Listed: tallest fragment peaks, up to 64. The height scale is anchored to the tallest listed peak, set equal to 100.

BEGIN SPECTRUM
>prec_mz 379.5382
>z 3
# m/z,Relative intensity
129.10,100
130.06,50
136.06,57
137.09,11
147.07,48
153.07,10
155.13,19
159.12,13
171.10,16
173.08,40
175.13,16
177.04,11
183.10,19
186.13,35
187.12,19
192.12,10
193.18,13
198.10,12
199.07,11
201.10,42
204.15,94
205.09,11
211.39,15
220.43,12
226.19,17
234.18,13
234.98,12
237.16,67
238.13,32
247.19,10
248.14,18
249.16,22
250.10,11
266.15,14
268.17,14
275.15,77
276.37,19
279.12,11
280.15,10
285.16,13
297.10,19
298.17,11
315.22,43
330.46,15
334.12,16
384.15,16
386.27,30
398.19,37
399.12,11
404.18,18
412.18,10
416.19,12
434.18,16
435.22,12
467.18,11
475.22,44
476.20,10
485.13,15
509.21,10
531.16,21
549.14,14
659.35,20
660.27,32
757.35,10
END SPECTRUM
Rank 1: KSVM(+15.99)SLAEAGK (0.99)
Theoretical neutral mass: 1135.5907 Da
Precursor mass error: +1.8 ppm
Measured neutral mass: 1135.593 Da
Order not shown by the fragments: K1-V3, M4-L6
Labelled peaks: {"129.10": "y(1)-H2O", "147.07": "y(1)", "186.13": "y(2)-H2O", "198.10": "b(2)-H2O", "204.15": "y(2)", "275.15": "y(3)", "315.22": "b(3)", "404.18": "y(4)", "412.18": "y(8)²⁺", "434.18": "a(4)", "467.18": "b(9)²⁺", "475.22": "y(5)", "476.20": "y(5) M+1"}

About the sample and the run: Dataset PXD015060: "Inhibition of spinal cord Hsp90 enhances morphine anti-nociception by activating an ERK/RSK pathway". Taxon: Mus musculus. Sample conditions: material: spinal cord lysate; extract: SDS-PAGE gel slice, in-gel trypsin digest. Recorded on Orbitrap Fusion Lumos. Expect fragment mass errors of up to 0.5 m/z.